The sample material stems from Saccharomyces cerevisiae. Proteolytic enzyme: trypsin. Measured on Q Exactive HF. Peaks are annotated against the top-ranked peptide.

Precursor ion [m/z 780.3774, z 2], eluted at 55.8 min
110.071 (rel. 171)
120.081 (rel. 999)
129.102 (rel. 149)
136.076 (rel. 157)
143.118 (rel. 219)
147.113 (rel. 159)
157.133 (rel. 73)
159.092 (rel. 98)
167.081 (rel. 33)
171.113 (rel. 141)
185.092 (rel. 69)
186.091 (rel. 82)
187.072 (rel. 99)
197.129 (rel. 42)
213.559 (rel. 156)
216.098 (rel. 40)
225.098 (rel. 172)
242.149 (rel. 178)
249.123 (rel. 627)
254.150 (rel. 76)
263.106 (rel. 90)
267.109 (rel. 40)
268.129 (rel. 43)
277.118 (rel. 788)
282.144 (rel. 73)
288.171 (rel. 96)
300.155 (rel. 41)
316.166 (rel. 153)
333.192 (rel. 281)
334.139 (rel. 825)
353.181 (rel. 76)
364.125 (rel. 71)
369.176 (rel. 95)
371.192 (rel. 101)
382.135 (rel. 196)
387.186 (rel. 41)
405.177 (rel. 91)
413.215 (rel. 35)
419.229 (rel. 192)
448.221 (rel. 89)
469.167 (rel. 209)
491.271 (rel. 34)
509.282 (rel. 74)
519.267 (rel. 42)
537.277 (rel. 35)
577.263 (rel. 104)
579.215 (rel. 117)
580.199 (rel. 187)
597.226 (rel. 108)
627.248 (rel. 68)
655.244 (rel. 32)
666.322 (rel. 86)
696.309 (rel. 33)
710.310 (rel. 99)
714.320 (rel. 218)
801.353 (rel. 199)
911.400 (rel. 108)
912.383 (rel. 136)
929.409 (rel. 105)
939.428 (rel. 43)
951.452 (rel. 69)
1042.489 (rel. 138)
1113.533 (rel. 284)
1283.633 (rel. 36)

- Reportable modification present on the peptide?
  No, none to report.

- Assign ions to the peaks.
  y1 147.113; y2 333.192; y3 448.221; y4 577.263; y5 714.320; y6 801.353; y7 929.409; y8 1042.489; y9 1113.533; y11 1283.633; b2 277.118; b3 334.139; y1-H2O 129.102; y2-NH3 316.166; y5-H2O 696.309; y7-H2O 911.400; y7-NH3 912.383; a2 249.123; int GI-CO 143.118; int GI 171.113; int EG 187.072; int QS 216.098; int SH 225.098; int IQ 242.149; int HE 267.109; int EGI-H2O 282.144; int EGI 300.155; int HED-H2O 364.125; int EGIA 371.192; int HED 382.135; int SHED 469.167; imm. H 110.071; imm. F 120.081; imm. W 159.092

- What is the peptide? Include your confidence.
  FEGIAIQSHEDWK, 99%

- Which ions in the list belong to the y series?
  y1, y2, y3, y4, y5, y6, y7, y8, y9 and y11.

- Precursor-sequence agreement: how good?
  Referenced to the computed m/z of 780.3781, the error is -0.9 ppm.

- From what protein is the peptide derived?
  NADP-dependent alcohol dehydrogenase 6 (ADH6, Q04894), residues 7 to 19.

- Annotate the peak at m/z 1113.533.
  Ion y9 is the peak at m/z 1113.533: the last 9 residues (AIQSHEDWK), charge 1+.